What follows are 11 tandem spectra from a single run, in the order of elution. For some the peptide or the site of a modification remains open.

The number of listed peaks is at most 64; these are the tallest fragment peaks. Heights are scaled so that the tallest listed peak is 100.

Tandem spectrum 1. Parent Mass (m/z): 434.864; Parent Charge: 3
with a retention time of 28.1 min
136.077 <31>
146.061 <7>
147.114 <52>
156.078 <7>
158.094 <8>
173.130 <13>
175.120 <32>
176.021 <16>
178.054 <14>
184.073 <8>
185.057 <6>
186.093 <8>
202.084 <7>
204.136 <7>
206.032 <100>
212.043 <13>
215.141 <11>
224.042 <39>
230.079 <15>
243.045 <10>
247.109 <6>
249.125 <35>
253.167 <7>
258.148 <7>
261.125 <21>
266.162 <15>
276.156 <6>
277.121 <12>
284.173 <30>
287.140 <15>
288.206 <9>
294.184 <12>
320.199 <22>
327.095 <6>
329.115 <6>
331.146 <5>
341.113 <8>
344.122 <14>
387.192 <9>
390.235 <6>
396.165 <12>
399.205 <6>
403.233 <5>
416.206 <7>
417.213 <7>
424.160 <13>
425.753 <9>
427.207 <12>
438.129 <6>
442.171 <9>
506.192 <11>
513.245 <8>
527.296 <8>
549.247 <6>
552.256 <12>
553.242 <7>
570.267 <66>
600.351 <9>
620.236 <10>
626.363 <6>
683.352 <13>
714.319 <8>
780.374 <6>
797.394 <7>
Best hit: FENN[Deamidated]NLGNDHK, 0.55; or FEN[Deamidated]NNLGNDHK, 0.45
Localization is not certain.
Peak assignments (top candidate):
* 570.267 = y5
* 147.114 = y1
* 249.125 = a2
* 284.173 = y2
* 266.162 = y2-H2O
* 344.122 = internal-NN[Deamidated]N
* 424.160 = internal-GNDH
* 683.352 = y6
* 552.256 = y5-H2O
* 277.121 = b2
* 506.192 = b4
* 620.236 = b5
* 513.245 = y4
* 553.242 = y5-NH3
* 797.394 = y7
* 399.205 = y3
* 780.374 = y7-NH3

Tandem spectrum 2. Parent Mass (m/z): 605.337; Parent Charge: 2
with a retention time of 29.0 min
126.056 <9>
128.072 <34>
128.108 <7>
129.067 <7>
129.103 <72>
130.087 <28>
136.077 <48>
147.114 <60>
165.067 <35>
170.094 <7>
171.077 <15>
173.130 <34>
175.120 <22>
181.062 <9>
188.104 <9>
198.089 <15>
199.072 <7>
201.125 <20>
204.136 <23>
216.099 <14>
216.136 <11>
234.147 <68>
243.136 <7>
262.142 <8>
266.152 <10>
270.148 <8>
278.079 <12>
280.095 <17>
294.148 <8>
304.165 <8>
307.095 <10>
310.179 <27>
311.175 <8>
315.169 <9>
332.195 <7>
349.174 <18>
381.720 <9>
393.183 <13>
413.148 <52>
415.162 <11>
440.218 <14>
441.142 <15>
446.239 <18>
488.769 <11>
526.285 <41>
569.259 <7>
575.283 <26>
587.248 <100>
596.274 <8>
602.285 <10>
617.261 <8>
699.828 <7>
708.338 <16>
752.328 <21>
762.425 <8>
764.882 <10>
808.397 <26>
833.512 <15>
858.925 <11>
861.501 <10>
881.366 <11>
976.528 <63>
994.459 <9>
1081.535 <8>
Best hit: RSK[Carbamidomethyl]VFSVDSK, 0.35
Peak assignments:
* 129.103 = y1-H2O
* 234.147 = y2
* 976.528 = b8
* 147.114 = y1
* 130.087 = y1-NH3
* 349.174 = y3
* 488.769 = b8²⁺
* 216.136 = y2-H2O
* 861.501 = b7
* 381.720 = b6²⁺
* 762.425 = b6

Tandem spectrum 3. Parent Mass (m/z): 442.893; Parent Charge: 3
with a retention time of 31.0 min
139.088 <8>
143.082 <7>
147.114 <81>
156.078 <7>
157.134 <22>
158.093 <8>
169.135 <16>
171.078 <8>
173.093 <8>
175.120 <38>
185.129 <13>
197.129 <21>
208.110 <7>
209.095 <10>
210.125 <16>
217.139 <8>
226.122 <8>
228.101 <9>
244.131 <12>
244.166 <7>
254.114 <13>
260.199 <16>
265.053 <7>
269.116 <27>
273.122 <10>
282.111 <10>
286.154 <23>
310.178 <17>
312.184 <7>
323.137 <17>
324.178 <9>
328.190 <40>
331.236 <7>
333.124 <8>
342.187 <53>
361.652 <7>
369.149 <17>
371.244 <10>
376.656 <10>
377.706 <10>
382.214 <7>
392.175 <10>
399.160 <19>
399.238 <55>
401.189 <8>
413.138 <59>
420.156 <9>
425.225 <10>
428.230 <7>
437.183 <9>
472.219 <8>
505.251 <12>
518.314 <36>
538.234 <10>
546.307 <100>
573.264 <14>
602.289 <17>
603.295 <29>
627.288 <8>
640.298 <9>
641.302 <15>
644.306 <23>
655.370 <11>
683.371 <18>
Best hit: RLEFHATND[Dehydrated]NK, 0.85
Peak assignments:
* 546.307 = b4
* 147.114 = y1
* 399.238 = b3
* 342.187 = b5²⁺
* 518.314 = a4
* 644.306 = y6
* 683.371 = b5
* 573.264 = y5
* 244.131 = y2-NH3
* 655.370 = a5
* 371.244 = a3
* 377.706 = b6²⁺
* 228.101 = y4-NH3²⁺
* 472.219 = y4
* 171.078 = y3-NH3²⁺
* 428.230 = b7²⁺
* 382.214 = b3-NH3

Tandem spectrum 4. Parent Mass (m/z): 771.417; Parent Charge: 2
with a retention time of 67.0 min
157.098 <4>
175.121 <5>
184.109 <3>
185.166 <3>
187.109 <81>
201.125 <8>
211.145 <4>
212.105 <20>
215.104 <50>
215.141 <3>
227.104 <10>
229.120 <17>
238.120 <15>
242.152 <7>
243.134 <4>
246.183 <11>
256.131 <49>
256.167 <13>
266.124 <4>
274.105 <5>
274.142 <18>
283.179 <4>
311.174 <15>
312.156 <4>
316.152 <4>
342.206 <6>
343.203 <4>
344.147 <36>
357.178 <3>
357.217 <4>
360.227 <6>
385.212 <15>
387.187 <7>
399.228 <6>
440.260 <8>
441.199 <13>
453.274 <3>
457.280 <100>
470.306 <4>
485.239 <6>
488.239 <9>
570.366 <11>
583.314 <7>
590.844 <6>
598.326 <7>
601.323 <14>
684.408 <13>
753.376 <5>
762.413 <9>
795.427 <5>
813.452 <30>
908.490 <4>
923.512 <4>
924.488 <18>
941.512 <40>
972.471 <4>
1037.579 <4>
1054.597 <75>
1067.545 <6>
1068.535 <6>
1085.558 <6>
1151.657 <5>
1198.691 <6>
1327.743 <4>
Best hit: unidentified

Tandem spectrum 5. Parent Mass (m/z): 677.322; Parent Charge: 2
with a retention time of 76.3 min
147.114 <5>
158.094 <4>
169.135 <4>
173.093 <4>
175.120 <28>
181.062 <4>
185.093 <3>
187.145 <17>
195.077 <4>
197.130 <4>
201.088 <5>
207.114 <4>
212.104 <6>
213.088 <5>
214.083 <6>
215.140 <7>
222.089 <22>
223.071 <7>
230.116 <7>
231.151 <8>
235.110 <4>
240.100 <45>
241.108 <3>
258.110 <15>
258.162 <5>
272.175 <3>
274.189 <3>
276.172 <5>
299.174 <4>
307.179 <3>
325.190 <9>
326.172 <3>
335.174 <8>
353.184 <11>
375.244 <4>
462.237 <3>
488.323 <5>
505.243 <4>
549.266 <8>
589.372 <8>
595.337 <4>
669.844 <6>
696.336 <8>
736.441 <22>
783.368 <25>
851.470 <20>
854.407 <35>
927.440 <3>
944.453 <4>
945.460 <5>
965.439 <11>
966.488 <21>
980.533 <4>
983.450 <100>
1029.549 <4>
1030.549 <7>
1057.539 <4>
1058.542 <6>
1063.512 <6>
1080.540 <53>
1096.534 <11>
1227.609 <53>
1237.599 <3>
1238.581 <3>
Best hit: [Acetyl]-NTIEASFSSAER, 0.85
Peak assignments:
* 983.450 = y9
* 240.100 = b2-H2O
* 854.407 = y8
* 175.120 = y1
* 783.368 = y7
* 187.145 = internal-TI-CO
* 258.110 = b2
* 965.439 = y9-H2O
* 353.184 = b3-H2O
* 1096.534 = y10
* 696.336 = y6
* 549.266 = y5
* 230.116 = a2
* 215.140 = internal-TI
* 201.088 = internal-EA
* 173.093 = internal-EA-CO
* 207.114 = internal-SF-CO
* 197.130 = internal-TI-H2O
* 158.094 = y1-NH3
* 235.110 = internal-SF
* 462.237 = y4

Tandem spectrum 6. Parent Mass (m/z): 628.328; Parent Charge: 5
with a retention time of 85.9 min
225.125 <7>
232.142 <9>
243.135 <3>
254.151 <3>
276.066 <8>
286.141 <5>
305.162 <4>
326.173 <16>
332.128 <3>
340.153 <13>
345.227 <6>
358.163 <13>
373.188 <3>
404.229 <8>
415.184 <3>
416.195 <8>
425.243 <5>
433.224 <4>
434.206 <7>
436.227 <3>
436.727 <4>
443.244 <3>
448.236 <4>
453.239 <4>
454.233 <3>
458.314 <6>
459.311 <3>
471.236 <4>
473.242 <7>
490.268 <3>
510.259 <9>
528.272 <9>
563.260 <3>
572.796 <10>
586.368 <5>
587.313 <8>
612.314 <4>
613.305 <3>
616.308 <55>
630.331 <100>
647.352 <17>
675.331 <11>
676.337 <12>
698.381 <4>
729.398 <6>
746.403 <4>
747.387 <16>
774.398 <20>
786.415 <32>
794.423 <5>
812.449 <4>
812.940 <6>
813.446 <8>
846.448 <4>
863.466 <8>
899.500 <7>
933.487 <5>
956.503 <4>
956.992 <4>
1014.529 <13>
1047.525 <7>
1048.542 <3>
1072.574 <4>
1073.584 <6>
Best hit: VAYHFGVPVGAEWTGTAHK[Carbamidomethyl]TQEQQLIGR, 0.25; or VAYHFGVPVGAEWTGTAH[Carbamidomethyl]KTQEQQLIGR, 0.15
Localization is not certain.
Peak assignments (top candidate):
* 774.398 = b7
* 675.331 = b6
* 232.142 = y2
* 528.272 = y9-NH3²⁺
* 1047.525 = y18-NH3²⁺
* 345.227 = y3
* 458.314 = y4
* 586.368 = y5
* 746.403 = a7
* 812.449 = y14²⁺
* 1072.574 = y9
* 471.236 = b4
* 443.244 = a4
* 436.227 = b8²⁺

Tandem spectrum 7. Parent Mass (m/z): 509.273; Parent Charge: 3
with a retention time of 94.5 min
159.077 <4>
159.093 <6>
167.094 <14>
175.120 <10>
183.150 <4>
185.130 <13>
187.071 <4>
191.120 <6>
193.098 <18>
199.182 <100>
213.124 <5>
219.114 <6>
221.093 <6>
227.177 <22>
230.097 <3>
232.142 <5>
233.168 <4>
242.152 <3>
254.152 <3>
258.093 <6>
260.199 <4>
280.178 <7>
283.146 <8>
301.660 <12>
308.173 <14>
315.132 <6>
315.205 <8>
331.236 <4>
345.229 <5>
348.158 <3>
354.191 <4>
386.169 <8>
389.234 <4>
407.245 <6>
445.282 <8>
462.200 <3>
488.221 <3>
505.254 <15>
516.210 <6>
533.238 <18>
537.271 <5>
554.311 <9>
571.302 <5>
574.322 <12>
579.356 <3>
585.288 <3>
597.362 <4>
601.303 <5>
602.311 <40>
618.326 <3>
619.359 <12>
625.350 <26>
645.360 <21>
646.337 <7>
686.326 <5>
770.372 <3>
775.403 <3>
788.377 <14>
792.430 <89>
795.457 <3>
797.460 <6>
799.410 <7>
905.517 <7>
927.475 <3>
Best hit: H[Carbamidomethyl]LVFAIGEPC[Carbamidomethyl]IGR, 0.50; or [Carbamidomethyl]-HLVFAIGEPC[Carbamidomethyl]IGR, 0.25
Localization is not certain.
Peak assignments (top candidate):
* 602.311 = y5
* 625.350 = b5
* 505.254 = y4
* 788.377 = y7
* 308.173 = b2
* 167.094 = a1
* 301.660 = y5²⁺
* 175.120 = y1
* 554.311 = b4
* 280.178 = a2
* 407.245 = b3
* 232.142 = y2
* 345.229 = y3
* 601.303 = y11-NH3²⁺
* 389.234 = b3-H2O
* 585.288 = y5-NH3
* 242.152 = internal-AIG
* 795.457 = b7
* 770.372 = y7-H2O

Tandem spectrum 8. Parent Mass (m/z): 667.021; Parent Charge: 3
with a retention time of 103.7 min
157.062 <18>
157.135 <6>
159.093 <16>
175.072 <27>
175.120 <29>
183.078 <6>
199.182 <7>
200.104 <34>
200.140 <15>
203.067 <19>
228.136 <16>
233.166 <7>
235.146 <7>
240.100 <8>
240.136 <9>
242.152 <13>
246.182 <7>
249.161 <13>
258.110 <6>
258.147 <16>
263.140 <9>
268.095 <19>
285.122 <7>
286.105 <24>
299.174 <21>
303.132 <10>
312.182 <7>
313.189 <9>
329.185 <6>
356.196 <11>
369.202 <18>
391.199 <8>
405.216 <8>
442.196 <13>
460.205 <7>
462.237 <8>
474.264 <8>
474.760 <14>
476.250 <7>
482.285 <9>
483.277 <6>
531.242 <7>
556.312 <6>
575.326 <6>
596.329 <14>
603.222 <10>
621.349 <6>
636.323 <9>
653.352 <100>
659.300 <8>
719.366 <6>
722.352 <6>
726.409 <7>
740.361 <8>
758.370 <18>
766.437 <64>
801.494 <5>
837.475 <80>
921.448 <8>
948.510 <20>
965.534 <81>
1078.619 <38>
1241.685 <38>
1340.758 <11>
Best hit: DSTK[Formyl]AQVYIQAIGNLGHR, 0.90
Peak assignments:
* 653.352 = y6
* 965.534 = y9
* 837.475 = y8
* 766.437 = y7
* 1241.685 = y11
* 1078.619 = y10
* 200.104 = internal-AQ
* 175.120 = y1
* 175.072 = a2
* 286.105 = b3-H2O
* 299.174 = internal-AQV
* 948.510 = y9-NH3
* 203.067 = b2
* 758.370 = b7
* 369.202 = y3
* 258.147 = internal-TK[Formyl]
* 228.136 = internal-K[Formyl]A
* 200.140 = internal-K[Formyl]A-CO
* 596.329 = y5
* 474.760 = y9-NH3²⁺
* 242.152 = internal-IQ
* 442.196 = b4-H2O
* 356.196 = internal-K[Formyl]AQ
* 1340.758 = y12
* 636.323 = y6-NH3
* 263.140 = internal-VY
* 240.136 = internal-TK[Formyl]-H2O
* 482.285 = y4
* 313.189 = internal-IQA
* 391.199 = internal-QVY
* 740.361 = b7-H2O
* 405.216 = internal-YIQ
* 462.237 = internal-AQVY
* 659.300 = b6
* 460.205 = b4
* 531.242 = b5
* 235.146 = internal-VY-CO
* 312.182 = y2
* 329.185 = internal-TK[Formyl]A
* 621.349 = y11²⁺

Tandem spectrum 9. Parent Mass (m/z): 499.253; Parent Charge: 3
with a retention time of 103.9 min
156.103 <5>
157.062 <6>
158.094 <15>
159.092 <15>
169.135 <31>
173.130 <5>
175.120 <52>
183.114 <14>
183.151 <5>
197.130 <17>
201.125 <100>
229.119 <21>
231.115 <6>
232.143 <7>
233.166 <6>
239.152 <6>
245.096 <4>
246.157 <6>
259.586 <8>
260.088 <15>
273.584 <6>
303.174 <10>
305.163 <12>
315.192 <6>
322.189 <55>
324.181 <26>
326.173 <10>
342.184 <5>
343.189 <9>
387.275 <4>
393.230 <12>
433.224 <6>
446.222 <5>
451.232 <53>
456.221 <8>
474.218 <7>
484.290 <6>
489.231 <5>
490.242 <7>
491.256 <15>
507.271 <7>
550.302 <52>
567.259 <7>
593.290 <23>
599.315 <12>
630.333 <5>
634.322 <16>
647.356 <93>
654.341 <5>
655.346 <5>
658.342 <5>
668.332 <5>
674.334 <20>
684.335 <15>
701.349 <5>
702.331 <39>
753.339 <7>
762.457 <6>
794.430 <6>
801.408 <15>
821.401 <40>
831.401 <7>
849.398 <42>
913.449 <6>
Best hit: DIVRDCFPVEFR, 0.99
Peak assignments:
* 201.125 = a2
* 647.356 = y5
* 322.189 = y2
* 451.232 = y3
* 175.120 = y1
* 550.302 = y4
* 849.398 = b7
* 821.401 = a7
* 702.331 = b6
* 169.135 = internal-PV-CO
* 324.181 = y5²⁺
* 229.119 = b2
* 674.334 = a6
* 197.130 = internal-PV
* 634.322 = y10²⁺
* 158.094 = y1-NH3
* 599.315 = b5
* 305.163 = y2-NH3
* 326.173 = internal-PVE
* 474.218 = internal-VRDC
* 794.430 = y6
* 433.224 = y3-H2O
* 484.290 = b4
* 630.333 = y5-NH3

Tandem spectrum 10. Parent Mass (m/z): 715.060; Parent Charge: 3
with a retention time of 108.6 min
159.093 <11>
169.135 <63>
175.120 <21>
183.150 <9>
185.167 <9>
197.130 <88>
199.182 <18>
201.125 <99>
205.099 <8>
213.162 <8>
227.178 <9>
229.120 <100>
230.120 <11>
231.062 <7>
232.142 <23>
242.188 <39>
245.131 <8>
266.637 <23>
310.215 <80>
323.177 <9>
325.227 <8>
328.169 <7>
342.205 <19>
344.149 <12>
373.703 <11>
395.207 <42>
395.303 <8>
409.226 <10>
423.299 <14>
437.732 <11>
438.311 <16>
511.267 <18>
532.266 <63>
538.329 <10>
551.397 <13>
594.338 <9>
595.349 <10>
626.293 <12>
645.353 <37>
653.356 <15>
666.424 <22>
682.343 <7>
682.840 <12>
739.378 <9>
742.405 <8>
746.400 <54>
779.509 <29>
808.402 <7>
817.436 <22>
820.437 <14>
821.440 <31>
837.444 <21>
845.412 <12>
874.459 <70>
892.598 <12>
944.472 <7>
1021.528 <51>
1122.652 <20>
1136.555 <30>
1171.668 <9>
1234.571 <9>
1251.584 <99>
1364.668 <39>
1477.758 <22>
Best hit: DLLKPVLLN[Deamidated]DFGATLHYGR, 0.99
Peak assignments:
* 229.120 = b2
* 1251.584 = y11
* 201.125 = a2
* 197.130 = internal-PV
* 310.215 = internal-PVL
* 874.459 = y8
* 532.266 = y4
* 169.135 = internal-PV-CO
* 746.400 = y6
* 1021.528 = y9
* 395.207 = y3
* 242.188 = internal-LK
* 1364.668 = y12
* 645.353 = y5
* 1136.555 = y10
* 779.509 = b7
* 232.142 = y2
* 266.637 = y4²⁺
* 817.436 = y7
* 666.424 = b6
* 1477.758 = y13
* 175.120 = y1
* 837.444 = y15²⁺
* 1122.652 = b10
* 342.205 = b3
* 511.267 = y9²⁺
* 199.182 = internal-LL-CO
* 438.311 = internal-LKPV
* 653.356 = internal-PVLLN[Deamidated]D
* 423.299 = internal-PVLL
* 344.149 = internal-LN[Deamidated]D
* 626.293 = y11²⁺
* 892.598 = b8
* 682.840 = y12²⁺
* 230.120 = b2 isotope
* 373.703 = y6²⁺
* 437.732 = y8²⁺
* 538.329 = internal-PVLLN[Deamidated]
* 409.226 = y7²⁺
* 739.378 = y13²⁺
* 323.177 = y5²⁺
* 227.178 = internal-LL
* 185.167 = internal-VL-CO
* 205.099 = internal-FG
* 213.162 = internal-VL
* 325.227 = internal-KPV
* 231.062 = internal-N[Deamidated]D

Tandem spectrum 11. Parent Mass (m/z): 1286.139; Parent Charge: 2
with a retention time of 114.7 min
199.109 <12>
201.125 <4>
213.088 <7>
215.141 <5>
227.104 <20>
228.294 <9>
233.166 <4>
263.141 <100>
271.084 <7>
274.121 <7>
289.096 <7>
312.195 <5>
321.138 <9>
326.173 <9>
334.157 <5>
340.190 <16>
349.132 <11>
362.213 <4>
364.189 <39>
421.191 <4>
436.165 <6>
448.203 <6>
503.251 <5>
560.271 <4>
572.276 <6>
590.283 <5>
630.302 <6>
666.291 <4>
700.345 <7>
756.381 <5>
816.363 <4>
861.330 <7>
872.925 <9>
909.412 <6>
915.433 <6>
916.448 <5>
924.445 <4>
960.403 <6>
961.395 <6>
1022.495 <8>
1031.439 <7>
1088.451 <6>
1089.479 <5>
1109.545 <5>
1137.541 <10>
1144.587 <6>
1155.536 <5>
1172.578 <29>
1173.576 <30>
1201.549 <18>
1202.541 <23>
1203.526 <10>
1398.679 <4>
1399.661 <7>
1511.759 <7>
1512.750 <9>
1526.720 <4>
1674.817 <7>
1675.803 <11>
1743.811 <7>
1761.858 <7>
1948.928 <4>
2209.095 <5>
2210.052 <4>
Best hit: KAVGHDGEVSGLPEIYSWFITPF, carrying a sodium ion in place of a proton (+21.982 Da) at an undetermined site, 0.90
Peak assignments:
* 263.141 = y2
* 364.189 = y3
* 1173.576 = b12 isotope
* 1172.578 = b12
* 227.104 = internal-PE
* 340.190 = internal-LPE
* 199.109 = internal-TP
* 1512.750 = b15 isotope
* 872.925 = b17-NH3²⁺
* 274.121 = internal-SW
* 1674.817 = b16
* 1743.811 = b17-H2O
* 1761.858 = b17
* 1511.759 = b15
* 630.302 = b6
* 915.433 = b9
* 756.381 = b15²⁺
* 1155.536 = b12-NH3
* 312.195 = internal-ITP
* 503.251 = internal-PEIY
* 334.157 = internal-WF
* 590.283 = internal-PEIYS
* 215.141 = internal-IT
* 1398.679 = b14
* 421.191 = internal-SWF
* 816.363 = b8

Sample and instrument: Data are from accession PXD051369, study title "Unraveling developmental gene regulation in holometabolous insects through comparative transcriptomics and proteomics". The material is from Bombyx mori. Sample conditions: material: whole animal; time: egg, freshly laid (white); stage: egg. Cleaved with trypsin. Fragment spectra were generated by HCD and measured on Orbitrap Exploris 480.